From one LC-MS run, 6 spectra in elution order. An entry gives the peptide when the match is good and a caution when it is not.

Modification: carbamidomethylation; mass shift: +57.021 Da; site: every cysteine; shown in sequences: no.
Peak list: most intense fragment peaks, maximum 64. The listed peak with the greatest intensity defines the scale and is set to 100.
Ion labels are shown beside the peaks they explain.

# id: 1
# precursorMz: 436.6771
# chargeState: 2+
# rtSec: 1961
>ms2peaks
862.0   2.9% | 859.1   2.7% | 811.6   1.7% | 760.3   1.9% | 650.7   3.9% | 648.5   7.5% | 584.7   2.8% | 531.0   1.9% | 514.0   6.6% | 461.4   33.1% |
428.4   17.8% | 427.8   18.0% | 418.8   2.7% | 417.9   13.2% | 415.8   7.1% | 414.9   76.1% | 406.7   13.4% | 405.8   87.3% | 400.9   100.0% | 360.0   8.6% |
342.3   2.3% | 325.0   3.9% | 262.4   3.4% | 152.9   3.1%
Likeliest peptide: no peptide assigned

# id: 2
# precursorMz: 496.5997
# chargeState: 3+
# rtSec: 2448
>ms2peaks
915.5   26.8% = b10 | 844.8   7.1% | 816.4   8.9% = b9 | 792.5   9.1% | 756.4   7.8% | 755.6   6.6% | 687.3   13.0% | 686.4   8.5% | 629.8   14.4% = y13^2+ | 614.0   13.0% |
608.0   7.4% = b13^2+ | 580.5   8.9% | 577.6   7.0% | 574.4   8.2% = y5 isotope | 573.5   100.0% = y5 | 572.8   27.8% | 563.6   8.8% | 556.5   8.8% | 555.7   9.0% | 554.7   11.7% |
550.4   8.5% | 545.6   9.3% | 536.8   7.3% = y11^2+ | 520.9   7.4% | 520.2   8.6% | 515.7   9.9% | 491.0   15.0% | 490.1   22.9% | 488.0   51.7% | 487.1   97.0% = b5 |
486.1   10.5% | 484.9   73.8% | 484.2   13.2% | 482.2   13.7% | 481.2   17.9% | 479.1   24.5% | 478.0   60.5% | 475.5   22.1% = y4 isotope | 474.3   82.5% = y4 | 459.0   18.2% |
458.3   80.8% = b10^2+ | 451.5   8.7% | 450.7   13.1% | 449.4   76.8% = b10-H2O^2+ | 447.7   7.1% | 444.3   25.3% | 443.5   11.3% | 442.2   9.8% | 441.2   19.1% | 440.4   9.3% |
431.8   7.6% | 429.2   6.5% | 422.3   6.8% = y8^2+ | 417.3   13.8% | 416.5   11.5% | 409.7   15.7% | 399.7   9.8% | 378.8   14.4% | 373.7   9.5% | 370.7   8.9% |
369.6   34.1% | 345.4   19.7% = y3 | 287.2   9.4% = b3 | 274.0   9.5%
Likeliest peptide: TKGEAGTGNVVEAVR
Reliability: 95%
Calculated mass: 1486.7740 Da
Stretches of unproven order: T1-K2, G6-T7, G8-N9, V14-R15

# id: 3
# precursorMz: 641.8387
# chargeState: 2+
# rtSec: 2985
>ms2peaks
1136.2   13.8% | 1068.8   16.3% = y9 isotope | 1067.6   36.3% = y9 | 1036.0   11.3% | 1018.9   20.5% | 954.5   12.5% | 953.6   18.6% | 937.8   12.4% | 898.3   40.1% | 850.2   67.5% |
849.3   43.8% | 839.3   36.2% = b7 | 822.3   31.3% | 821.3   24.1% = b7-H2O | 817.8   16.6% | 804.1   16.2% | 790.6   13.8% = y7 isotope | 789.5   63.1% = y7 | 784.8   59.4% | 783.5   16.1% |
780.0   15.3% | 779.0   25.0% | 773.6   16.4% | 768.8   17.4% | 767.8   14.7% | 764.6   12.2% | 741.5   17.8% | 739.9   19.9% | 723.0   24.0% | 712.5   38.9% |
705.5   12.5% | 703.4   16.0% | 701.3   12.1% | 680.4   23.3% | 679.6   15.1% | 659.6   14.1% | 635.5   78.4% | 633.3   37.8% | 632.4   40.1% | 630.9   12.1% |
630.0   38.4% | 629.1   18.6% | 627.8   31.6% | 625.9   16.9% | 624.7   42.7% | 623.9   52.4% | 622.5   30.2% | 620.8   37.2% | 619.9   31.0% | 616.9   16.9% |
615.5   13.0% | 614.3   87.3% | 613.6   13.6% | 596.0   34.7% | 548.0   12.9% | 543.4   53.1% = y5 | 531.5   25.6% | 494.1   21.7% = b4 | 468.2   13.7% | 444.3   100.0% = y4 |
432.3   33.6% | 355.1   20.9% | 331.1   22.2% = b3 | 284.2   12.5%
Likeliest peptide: TNDYFVVPVTK
Reliability: 99%
Calculated mass: 1281.6605 Da
Stretches of unproven order: T1-N2, F5-V6, P8-K11

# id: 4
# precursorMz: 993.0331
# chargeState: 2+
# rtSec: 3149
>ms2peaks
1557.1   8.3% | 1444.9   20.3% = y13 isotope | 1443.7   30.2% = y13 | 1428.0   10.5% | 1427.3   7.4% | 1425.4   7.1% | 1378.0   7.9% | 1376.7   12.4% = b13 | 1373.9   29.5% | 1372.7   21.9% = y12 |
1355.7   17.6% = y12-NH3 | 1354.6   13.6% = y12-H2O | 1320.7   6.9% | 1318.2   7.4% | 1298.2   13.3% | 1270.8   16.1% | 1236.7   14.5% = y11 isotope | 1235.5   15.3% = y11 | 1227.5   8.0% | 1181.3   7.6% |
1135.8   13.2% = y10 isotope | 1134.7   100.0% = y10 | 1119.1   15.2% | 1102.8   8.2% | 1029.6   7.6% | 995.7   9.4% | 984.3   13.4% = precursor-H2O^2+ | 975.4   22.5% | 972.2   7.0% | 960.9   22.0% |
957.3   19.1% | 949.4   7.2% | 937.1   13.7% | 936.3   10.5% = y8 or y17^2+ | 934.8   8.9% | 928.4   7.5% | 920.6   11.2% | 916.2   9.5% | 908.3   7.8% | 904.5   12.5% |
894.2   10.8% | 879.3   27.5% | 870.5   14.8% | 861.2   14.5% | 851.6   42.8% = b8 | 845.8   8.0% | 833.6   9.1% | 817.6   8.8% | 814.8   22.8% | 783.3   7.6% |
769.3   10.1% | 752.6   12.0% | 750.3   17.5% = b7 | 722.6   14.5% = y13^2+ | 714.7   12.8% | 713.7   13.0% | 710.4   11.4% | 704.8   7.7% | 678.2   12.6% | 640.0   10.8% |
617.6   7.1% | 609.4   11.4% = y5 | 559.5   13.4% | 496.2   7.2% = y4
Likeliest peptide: IDEAIAHTPTVIDLYSVK
Reliability: 99%
Calculated mass: 1984.0517 Da
Stretches of unproven order: I1-I5, P9-D13, Y15-K18

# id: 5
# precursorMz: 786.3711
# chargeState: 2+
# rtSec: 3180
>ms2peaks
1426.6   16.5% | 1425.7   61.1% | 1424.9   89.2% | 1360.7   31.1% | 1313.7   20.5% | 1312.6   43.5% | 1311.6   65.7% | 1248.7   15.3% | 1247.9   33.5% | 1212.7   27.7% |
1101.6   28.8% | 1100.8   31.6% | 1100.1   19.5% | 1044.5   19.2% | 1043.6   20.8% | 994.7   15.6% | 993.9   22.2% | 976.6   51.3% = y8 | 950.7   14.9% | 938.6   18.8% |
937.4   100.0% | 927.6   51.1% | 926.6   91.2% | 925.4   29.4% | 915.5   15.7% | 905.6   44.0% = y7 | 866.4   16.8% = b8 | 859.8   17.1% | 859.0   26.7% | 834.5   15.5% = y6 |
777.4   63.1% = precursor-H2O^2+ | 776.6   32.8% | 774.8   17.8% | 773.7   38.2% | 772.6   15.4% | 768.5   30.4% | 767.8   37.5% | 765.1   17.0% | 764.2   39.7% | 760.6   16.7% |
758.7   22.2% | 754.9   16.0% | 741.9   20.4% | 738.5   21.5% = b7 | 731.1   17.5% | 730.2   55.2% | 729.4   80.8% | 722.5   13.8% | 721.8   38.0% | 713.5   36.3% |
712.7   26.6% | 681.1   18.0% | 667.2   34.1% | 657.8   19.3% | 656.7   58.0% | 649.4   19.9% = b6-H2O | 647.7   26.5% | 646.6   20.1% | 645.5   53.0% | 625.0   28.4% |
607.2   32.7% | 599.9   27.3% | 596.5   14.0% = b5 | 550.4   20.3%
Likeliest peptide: SDFFVAAQNCWVK
Reliability: 60%
Alternatives: none of these, 40%

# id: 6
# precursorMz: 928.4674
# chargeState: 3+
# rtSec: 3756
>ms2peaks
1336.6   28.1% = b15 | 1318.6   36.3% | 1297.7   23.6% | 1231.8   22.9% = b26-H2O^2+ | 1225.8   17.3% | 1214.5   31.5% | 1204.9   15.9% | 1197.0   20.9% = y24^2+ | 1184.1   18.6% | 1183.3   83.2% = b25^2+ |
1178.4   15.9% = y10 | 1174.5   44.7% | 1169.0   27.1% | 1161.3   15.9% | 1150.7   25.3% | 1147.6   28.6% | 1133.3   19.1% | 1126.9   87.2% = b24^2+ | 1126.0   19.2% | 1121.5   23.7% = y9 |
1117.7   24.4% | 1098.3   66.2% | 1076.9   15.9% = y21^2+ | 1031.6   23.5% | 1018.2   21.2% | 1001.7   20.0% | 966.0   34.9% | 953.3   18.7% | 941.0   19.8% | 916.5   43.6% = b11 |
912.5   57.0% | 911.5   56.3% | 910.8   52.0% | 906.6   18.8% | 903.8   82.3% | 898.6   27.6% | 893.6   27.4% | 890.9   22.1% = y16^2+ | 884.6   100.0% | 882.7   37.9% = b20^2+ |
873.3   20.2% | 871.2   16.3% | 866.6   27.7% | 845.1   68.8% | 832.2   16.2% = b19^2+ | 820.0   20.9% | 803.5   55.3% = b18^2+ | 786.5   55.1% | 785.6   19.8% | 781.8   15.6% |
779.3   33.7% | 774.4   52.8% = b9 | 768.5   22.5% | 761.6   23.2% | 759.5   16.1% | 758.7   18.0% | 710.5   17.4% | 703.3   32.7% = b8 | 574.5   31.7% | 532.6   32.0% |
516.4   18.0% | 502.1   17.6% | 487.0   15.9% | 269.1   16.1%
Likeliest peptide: AM(ox)GDAAVAAAASIGYIGVGTVEFLLDER
Reliability: 90%
Calculated mass: 2782.3847 Da
Stretches of unproven order: A1-D4, A5-V7, I13-Y15, I16-V18, V21-L24, D26-R28

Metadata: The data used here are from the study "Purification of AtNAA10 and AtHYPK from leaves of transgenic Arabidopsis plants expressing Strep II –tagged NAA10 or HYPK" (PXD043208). organism=Arabidopsis thaliana. Sample details: material: leaf; time: 6 weeks after germination; medium: soil, short-day; extract: Strep-Tactin XT affinity pull-down eluate. Peptides were produced with trypsin as the protease. Setup: Q Exactive HF, CID. Fragments were measured at unit resolution, so match them within 0.5 m/z.